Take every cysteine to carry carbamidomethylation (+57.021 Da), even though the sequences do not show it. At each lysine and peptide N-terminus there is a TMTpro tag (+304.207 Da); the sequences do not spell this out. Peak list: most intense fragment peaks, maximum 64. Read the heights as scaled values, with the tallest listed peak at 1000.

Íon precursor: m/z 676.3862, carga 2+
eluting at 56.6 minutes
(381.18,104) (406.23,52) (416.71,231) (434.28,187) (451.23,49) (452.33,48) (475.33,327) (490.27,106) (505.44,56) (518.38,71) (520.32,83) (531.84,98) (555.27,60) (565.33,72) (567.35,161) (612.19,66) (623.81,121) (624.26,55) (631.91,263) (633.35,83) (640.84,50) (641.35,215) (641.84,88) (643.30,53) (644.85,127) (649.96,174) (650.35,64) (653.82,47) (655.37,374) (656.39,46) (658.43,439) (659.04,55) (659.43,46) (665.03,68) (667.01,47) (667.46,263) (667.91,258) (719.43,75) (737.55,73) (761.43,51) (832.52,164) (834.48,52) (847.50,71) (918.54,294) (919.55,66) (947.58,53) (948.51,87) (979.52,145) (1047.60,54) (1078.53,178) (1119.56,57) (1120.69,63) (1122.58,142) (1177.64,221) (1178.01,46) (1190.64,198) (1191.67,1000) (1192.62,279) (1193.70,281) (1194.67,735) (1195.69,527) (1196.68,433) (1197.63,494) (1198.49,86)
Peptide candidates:
- EAQQAFVVR: 99%
Elemental formula: C54[13C]7H99N15[15N]2O17
Mass error: -0.1 ppm
Share of listed intensity explained: 19%
Bond coverage: 8 of 8
Species: Streptomyces formicae
Order taken from the database: none
Peak identities: 520.32 [y4]; 719.43 [y6]; 847.50 [y7]; 918.54 [y8]; 434.28 [b1]; 505.44 [b2]; 633.35 [b3]; 761.43 [b4]; 832.52 [b5]; 979.52 [b6]; 1078.53 [b7]; 1177.64 [b8]; 406.23 [a1]; 667.46 [precursor-H2O 2+]; 919.55 [y8 isotope]

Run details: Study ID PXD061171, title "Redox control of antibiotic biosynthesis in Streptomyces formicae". Species sampled: Streptomyces formicae. The sample: material: whole-cell biomass; medium: SFM agar; time: 5 days growth. Protein digestion was performed with trypsin. For these measurements the instrument was Orbitrap Eclipse and fragmentation was done by CID. MS2 resolution: low (0.5 m/z tolerance).